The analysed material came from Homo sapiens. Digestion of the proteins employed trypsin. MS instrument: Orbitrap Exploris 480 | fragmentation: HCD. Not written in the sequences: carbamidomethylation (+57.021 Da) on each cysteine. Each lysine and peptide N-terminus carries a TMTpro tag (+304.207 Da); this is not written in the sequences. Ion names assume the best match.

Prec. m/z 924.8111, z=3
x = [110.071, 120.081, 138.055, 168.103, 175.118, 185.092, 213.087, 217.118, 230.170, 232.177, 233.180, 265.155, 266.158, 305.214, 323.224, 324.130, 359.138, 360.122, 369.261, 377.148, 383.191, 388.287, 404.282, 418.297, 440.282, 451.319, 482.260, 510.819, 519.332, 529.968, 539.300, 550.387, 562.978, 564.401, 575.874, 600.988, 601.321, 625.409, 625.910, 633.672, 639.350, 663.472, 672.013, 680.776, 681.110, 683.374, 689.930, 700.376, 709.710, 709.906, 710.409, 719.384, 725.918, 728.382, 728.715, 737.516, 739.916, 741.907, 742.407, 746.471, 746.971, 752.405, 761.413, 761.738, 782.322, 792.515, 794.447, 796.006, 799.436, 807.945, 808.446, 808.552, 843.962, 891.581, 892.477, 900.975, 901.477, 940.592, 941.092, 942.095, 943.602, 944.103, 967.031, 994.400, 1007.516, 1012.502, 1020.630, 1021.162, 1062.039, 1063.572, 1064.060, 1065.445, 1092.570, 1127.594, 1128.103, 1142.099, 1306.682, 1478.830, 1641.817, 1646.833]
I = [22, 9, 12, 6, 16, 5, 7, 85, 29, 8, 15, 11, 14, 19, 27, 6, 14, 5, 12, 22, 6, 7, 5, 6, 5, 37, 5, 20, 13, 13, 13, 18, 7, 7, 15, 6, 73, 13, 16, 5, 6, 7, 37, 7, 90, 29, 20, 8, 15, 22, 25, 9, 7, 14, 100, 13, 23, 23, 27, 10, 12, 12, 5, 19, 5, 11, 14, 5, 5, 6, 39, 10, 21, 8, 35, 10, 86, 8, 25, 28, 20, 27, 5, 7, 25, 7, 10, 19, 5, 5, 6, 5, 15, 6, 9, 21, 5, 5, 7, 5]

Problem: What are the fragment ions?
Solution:
mz,ion
217.118,y2+
377.148,y3+
737.516,b1+
369.261,b1++
808.552,b2+
1020.630,b4+
510.819,b4++
683.374,b8++
1478.830,b9+
739.916,b9++
808.446,b10++
843.962,b11++
901.477,b12++
1007.516,b14++
1064.060,b15++
1092.570,b16++
1142.099,b17++
359.138,y3-H2O+
799.436,b10-H2O++
892.477,b12-H2O++
324.130,int. HAD
383.191,int. PDLG
482.260,int. PDLGV
110.071,imm. H
305.214,tag ion

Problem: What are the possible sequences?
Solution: KAPDAGGCLHADPDLGVLCPT - secure, 99%

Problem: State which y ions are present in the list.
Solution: y2 and y3.

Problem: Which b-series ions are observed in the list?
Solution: b1, b2, b4, b8, b9, b10, b11, b12, b14, b15, b16 and b17.

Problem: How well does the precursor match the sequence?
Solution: The mass error is -4.2 ppm, as the calculated m/z is 924.8150.